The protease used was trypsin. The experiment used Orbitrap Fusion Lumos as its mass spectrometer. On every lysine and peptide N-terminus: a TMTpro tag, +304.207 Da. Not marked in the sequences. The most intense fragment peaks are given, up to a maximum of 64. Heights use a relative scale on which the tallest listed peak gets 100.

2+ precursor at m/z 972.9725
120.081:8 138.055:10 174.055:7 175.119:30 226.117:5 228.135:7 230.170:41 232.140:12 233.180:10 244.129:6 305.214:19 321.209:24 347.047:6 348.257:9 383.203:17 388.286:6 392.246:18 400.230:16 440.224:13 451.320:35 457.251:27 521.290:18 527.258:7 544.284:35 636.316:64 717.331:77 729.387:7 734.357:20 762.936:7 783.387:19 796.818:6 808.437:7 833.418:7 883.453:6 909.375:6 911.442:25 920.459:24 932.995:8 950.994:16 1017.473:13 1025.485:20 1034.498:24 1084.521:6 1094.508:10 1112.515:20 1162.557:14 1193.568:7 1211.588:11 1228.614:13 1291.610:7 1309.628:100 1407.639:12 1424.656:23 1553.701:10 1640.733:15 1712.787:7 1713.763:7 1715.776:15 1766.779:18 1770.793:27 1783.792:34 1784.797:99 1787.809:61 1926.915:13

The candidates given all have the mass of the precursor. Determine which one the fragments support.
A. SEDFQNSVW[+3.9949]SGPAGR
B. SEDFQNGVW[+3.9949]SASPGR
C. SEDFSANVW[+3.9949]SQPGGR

Candidate A.

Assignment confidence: 90%
Explained peaks:
120.081,immonium F
175.119,y_1
226.117,GPA internal
232.140,y_2
305.214,whole tag
383.203,y_4-17
392.246,b_1
400.230,y_4
440.224,y_5-17
457.251,y_5
521.290,b_2
527.258,y_6-17
544.284,y_6
636.316,b_3
717.331,y_7-17
734.357,y_7
783.387,b_4
833.418,y_8
883.453,a_5
911.442,b_5
920.459,y_9
1017.473,y_10-17
1025.485,b_6
1034.498,y_10
1084.521,a_7
1094.508,b_7-18
1112.515,b_7
1162.557,y_11
1193.568,b_8-18
1211.588,b_8
1291.610,y_12-18
1309.628,y_12
1407.639,y_13-17
1424.656,y_13
1553.701,y_14